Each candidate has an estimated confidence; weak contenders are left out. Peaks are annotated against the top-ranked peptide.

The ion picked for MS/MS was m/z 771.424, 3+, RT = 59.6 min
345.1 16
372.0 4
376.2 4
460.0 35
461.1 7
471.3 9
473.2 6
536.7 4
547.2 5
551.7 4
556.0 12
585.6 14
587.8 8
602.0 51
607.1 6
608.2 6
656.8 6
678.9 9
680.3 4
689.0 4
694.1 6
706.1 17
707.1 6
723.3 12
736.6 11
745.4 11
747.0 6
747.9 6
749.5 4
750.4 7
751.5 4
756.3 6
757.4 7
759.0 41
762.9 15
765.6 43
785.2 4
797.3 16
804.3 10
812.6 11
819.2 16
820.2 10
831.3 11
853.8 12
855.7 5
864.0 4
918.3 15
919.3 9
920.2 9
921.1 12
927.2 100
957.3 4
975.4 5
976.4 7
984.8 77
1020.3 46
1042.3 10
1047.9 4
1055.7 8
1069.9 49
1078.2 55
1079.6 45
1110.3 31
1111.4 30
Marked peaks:
- 1110.3: y11
- 556.0: y11²⁺
- 853.8: y16²⁺
- 927.2: y17²⁺
- 460.0: b2
- 607.1: b3
- 706.1: b4
- 819.2: b5
- 918.3: b6
- 678.9: b10²⁺
- 812.6: b13²⁺
- 855.7: b14²⁺
- 920.2: b15²⁺
- 1020.3: b17²⁺
- 1069.9: b18²⁺
- 785.2: y7-NH3
- 345.1: y3 or b1
- 602.0: y5 or b8²⁺
- 984.8: y18²⁺ or b16²⁺
- 765.6: prec-H2O³⁺
- 461.1: b2 13C
- 707.1: b4 13C
- 820.2: b5 13C
- 919.3: b6 13C
Suggested sequence: [+229.1629]-DDFVLVQRPGPGLSQEAVR
How sure: 99%
Mods: a TMT 6/10/11-plex tag on the N-terminus | Theoretical neutral mass: 2311.2487 Da | Matched intensity: 58% | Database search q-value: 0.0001

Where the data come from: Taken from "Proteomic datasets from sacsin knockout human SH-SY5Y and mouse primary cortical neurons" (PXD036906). Material from Mus musculus was analysed. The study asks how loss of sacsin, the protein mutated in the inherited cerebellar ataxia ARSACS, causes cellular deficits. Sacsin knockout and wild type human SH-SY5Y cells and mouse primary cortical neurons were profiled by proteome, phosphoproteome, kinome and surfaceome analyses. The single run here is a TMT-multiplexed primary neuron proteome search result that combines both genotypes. Digestion was done with trypsin. Method used for fragmentation: CID. MS2 resolution: low (0.5 m/z tolerance).